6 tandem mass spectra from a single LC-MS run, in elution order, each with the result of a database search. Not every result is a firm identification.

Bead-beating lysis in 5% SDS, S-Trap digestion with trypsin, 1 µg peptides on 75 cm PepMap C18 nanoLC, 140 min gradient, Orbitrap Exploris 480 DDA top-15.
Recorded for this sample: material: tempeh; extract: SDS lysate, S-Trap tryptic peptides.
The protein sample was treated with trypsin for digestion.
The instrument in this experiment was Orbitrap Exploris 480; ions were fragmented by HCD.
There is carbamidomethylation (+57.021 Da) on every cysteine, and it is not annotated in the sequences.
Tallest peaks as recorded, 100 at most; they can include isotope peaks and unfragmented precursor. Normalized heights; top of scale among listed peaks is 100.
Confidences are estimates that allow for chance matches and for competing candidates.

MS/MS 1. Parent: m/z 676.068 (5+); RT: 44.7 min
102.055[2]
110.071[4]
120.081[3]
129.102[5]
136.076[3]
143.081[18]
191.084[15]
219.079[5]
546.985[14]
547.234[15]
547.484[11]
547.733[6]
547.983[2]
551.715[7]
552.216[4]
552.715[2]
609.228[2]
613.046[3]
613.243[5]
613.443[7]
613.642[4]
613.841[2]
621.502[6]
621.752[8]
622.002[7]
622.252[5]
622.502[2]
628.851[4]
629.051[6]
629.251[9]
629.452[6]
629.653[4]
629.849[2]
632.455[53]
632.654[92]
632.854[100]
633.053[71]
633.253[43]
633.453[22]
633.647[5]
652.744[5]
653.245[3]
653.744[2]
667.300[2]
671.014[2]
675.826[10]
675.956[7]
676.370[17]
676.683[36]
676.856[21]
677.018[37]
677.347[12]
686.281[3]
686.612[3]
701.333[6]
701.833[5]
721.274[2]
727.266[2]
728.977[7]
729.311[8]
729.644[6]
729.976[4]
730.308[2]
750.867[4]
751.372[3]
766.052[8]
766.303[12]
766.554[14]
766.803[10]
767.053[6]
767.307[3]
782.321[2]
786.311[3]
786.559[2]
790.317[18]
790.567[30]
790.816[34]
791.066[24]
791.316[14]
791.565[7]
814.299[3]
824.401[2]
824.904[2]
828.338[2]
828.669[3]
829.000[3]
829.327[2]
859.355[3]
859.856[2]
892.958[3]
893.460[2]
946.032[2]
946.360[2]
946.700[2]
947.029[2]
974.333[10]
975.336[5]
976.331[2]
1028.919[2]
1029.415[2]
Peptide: SMPPQCSCEDIRLNSCHSDCKSCMCTR
Estimated probability: 90%
Could also be: none
Cleavages seen: 10 of 26 | Measured neutral mass: 3375.304 Da
What each peak is:
102.055	imm E
110.071	imm H
191.084	a_2
219.079	b_2
551.715	y_8++
552.216	y_8++ 13C
552.715	y_8++ 13C2
609.228	y_9++
613.046	y_24^5
613.243	y_24^5 13C
613.443	y_24^5 13C2
613.642	y_24^5 13C3
632.455	y_25^5
632.654	y_25^5 13C
632.854	y_25^5 13C2
633.053	y_25^5 13C3
652.744	y_10++
653.245	y_10++ 13C
653.744	y_10++ 13C2
721.274	y_11++
727.266	y_5
728.977	y_17+++
729.311	y_17+++ 13C
729.644	y_17+++ 13C2
729.976	y_17+++ 13C3
814.299	y_6
946.032	y_22+++
946.360	y_22+++ 13C
946.700	y_22+++ 13C2
947.029	y_22+++ 13C3

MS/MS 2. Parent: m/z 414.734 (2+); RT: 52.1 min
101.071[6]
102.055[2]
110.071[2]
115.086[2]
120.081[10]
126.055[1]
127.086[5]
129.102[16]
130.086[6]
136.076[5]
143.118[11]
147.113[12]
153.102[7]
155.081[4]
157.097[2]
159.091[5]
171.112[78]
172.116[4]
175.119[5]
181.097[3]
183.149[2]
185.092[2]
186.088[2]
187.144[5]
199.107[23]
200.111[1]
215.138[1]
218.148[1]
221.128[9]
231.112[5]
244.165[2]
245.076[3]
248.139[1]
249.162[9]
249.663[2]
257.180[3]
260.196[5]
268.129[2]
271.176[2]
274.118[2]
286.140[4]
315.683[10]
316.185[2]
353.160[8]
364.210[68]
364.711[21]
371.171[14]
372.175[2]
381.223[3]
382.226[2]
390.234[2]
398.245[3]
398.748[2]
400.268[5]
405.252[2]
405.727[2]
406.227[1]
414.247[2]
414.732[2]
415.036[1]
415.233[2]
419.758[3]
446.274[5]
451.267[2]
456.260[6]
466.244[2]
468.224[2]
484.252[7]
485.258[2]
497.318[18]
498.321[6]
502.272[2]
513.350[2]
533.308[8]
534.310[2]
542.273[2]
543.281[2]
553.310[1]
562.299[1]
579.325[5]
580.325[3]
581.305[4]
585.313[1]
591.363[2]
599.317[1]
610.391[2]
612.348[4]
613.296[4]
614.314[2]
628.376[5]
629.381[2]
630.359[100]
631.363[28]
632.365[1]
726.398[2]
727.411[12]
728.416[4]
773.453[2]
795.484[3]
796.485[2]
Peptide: TPPSWLK
Estimated probability: 90%
Could also be: none
Cleavages seen: 6 of 6 | Measured neutral mass: 827.453 Da
What each peak is:
129.102	y_1-H2O
130.086	y_1-NH3
147.113	y_1
157.097	internal PS-CO
159.091	imm W
171.112	a_2
172.116	a_2 13C
181.097	b_2-H2O
185.092	internal PS
199.107	b_2
200.111	b_2 13C
260.196	y_2
274.118	internal SW
315.683	y_5++
316.185	y_5++ 13C
353.160	internal PSW-H2O
364.210	y_6++
364.711	y_6++ 13C
371.171	internal PSW
372.175	internal PSW 13C
405.727	precursor-H2O++
406.227	precursor-H2O++ 13C
414.732	precursor++
446.274	y_3
468.224	internal PPSW
484.252	internal PSWL
485.258	internal PSWL 13C
533.308	y_4
534.310	y_4 13C
581.305	internal PPSWL
612.348	y_5-H2O
630.359	y_5
631.363	y_5 13C
632.365	y_5 13C2
727.411	y_6
728.416	y_6 13C

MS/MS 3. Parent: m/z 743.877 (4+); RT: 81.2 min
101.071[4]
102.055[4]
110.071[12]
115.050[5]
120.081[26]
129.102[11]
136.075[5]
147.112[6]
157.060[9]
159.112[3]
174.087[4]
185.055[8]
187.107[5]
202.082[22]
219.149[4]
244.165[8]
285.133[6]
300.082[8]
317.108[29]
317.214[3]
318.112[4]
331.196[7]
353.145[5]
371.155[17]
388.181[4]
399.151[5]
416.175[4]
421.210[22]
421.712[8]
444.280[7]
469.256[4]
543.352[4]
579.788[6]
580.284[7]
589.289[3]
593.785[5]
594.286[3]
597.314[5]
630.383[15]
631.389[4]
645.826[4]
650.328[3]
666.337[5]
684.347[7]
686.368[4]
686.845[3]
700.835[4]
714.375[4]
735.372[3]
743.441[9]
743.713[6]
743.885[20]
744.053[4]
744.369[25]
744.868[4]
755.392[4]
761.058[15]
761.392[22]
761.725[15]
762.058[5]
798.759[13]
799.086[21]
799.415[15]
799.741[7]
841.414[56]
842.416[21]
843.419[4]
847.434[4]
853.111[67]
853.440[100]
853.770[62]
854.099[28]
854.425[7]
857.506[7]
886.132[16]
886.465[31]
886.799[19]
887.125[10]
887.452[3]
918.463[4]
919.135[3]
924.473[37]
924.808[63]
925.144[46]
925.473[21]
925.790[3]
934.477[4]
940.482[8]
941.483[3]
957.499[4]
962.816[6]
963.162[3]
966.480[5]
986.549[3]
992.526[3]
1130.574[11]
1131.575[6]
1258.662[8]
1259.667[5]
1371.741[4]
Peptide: SNDVYLPRDEAFGHLKSSDFLTYGLK
Estimated probability: 99%
Could also be: none
Cleavages seen: 10 of 25 | Measured neutral mass: 2971.479 Da
What each peak is:
102.055	imm E
110.071	imm H
120.081	imm F
129.102	y_1-H2O
136.075	imm Y
147.112	y_1
159.112	y_3++
174.087	a_2
185.055	b_2-NH3
202.082	b_2
300.082	b_3-NH3
317.108	b_3
317.214	y_3
318.112	b_3 13C
388.181	a_4
399.151	b_4-NH3
416.175	b_4
686.368	y_12++
761.058	y_20+++
761.392	y_20+++ 13C
761.725	y_20+++ 13C2
762.058	y_20+++ 13C3
798.759	y_21+++
799.086	y_21+++ 13C
799.415	y_21+++ 13C2
853.111	y_22+++
853.440	y_22+++ 13C
853.770	y_22+++ 13C2
854.099	y_22+++ 13C3
886.132	y_23+++
886.465	y_23+++ 13C
886.799	y_23+++ 13C2
924.473	y_24+++
924.808	y_24+++ 13C
925.144	y_24+++ 13C2
925.473	y_24+++ 13C3
1130.574	y_10
1131.575	y_10 13C
1258.662	y_11
1259.667	y_11 13C
1371.741	y_12

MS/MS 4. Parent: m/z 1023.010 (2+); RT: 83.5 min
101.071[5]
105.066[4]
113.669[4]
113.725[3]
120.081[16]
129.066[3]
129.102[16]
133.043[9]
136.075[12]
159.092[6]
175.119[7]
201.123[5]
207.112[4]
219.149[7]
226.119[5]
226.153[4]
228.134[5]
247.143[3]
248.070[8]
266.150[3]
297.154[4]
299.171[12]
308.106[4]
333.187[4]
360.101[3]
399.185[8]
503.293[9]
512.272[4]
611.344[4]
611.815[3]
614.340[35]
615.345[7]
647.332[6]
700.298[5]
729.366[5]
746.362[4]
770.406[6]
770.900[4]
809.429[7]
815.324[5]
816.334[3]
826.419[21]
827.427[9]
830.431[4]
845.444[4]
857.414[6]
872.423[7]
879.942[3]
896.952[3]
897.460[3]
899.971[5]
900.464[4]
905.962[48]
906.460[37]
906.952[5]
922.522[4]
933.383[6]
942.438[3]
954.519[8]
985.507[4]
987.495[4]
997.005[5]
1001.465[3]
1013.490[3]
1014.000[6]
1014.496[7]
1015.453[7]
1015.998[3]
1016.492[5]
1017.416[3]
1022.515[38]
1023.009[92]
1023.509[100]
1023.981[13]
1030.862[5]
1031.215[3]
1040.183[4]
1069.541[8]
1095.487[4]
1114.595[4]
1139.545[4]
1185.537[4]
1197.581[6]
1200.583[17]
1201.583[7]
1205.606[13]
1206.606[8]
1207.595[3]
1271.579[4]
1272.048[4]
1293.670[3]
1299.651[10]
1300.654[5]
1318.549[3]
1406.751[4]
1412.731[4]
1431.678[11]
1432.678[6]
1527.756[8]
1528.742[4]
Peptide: not identified
Measured neutral mass: 2044.005 Da

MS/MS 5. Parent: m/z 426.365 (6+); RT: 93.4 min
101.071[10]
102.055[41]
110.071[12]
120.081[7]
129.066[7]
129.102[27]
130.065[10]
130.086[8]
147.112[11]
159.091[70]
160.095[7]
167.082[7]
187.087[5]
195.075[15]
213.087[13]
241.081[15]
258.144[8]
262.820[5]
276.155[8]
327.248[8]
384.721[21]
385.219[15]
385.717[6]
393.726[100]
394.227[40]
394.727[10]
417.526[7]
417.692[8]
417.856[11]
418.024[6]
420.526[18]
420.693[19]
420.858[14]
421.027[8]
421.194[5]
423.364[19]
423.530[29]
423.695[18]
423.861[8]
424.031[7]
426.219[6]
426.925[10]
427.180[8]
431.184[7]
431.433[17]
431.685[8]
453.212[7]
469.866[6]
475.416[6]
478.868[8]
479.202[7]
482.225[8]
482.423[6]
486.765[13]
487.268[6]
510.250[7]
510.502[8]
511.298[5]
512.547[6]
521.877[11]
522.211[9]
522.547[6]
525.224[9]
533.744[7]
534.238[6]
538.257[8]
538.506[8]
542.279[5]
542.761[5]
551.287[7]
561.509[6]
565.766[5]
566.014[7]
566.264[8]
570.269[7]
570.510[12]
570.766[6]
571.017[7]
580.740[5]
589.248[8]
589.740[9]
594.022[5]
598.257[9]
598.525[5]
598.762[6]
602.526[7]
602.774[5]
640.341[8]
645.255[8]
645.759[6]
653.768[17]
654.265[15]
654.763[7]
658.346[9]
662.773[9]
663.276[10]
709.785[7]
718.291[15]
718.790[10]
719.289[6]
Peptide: unassigned
Measured neutral mass: 2552.146 Da

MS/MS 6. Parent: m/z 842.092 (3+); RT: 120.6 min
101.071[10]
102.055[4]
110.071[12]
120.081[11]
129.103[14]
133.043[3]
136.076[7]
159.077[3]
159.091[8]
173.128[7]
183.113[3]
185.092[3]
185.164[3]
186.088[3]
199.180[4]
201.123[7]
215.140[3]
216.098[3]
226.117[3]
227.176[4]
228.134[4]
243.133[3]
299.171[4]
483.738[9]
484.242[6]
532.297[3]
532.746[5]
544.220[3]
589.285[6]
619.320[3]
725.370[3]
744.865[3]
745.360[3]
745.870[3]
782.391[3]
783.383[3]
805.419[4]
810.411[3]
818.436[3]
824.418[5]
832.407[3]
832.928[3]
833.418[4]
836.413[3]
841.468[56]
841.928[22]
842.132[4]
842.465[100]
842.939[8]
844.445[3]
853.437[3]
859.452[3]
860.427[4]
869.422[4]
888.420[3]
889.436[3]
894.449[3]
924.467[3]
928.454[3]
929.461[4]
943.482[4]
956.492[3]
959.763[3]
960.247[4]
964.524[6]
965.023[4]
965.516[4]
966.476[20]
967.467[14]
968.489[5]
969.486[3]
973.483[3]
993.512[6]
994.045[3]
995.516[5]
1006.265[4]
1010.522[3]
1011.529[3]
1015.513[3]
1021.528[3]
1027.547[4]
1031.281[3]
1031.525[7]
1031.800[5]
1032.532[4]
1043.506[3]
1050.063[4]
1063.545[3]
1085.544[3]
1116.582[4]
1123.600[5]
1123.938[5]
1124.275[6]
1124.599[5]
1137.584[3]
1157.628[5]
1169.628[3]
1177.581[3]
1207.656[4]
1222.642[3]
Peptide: no reliable match
Measured neutral mass: 2523.254 Da